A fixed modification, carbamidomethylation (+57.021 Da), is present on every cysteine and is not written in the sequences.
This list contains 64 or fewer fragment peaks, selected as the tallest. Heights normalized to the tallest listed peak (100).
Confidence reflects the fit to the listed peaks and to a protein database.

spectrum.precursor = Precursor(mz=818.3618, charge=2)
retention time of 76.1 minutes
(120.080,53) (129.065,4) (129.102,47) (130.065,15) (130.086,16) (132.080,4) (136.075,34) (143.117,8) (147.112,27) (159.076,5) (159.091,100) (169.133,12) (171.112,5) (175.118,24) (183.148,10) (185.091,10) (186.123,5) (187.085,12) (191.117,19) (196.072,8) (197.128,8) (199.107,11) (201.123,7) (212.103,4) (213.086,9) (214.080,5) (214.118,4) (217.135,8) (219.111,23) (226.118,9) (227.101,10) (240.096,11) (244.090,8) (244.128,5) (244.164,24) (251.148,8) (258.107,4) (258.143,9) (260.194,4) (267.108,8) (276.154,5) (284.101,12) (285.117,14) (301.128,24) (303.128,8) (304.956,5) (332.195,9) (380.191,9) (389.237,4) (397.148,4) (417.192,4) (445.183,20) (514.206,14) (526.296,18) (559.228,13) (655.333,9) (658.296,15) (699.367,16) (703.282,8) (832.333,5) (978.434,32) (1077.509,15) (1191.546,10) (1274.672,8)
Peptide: [Gln->pyro-Glu]-QFWNVCYEHLEK
ID confidence: high
Theoretical neutral mass: 1634.7188 Da
Precursor mass error: -5.9 ppm
Explained intensity: 56%
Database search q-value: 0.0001
Source protein: Small subunit processome component 20 homolog (Utp20, Q5XG71)
Precursor neutral mass: 1634.709 Da
Stretches of unproven order: Q1-W3, C6-Y7
Marked peaks: {"imm F": 120.080, "y1-H2O": 129.102, "y1-NH3": 130.086, "imm Y": 136.075, "y1": 147.112, "imm W": 159.091, "int(NV-CO)": 186.123, "int(NV)": 214.118, "int(HL)": 251.148, "y2-H2O": 258.143, "int(EH)": 267.108, "y2": 276.154, "int(WN)": 301.128, "int(EHL)": 380.191, "y3": 389.237, "a3": 417.192, "b3": 445.183, "y4": 526.296, "b4": 559.228, "y5": 655.333, "b5": 658.296, "y7": 978.434, "y8": 1077.509, "y9": 1191.546}

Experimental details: The specimen is from Mus musculus. Conditions of this sample: material: male germ cells; fraction: fraction 2. Proteins were proteolysed with trypsin. Tandem mass spectra were obtained on Q Exactive HF by means of HCD fragmentation.